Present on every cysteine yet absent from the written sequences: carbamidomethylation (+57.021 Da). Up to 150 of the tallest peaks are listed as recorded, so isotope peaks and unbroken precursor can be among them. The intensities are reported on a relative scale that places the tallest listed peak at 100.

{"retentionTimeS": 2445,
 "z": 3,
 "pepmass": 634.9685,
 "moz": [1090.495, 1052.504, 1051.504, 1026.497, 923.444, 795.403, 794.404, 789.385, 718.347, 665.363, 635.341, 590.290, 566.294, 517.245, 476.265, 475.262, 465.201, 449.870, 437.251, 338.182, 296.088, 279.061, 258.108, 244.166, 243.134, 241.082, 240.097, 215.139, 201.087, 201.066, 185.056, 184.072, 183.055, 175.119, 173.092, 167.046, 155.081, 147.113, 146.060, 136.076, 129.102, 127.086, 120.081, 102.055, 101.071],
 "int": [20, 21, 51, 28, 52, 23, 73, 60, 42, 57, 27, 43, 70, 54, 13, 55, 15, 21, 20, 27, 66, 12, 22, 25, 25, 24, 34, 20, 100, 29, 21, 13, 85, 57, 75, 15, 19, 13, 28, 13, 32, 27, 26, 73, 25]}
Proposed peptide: AELEEQLGPM(+15.99)AQDTQAR 0.99
Mods: oxidation on M10
Formula: C77H127N23O31S
Calculated monoisotopic mass: 1901.8789 Da
Error: +2.5 ppm
Share of listed intensity explained: 39%
Backbone bonds with an ion: 8 of 16
Protein match: Apolipoprotein E (APOE, F6VBP9)
Residues: 91-107
Taxon: Equus caballus
Observed mass: 1901.884 Da
Stretches of unproven order: A1-E2, L3-L7, P9-M10, T14-A16
Fragment assignments:
mz,ion
101.071,immonium Q
102.055,immonium E
173.092,a2
175.119,y1
201.087,b2
475.262,y4
476.265,y4+i
517.245,y9²⁺
590.290,y5
718.347,y6
789.385,y7
1026.497,y10-CH4SO
1090.495,y10

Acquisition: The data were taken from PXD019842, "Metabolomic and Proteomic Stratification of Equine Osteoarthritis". Sample organism: Equus caballus. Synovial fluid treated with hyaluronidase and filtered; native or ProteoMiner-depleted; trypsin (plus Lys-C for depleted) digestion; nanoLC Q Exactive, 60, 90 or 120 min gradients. Recorded for this sample: material: synovial fluid; extract: ProteoMiner depleted. Proteolytic enzyme: trypsin. Instrument: Q Exactive.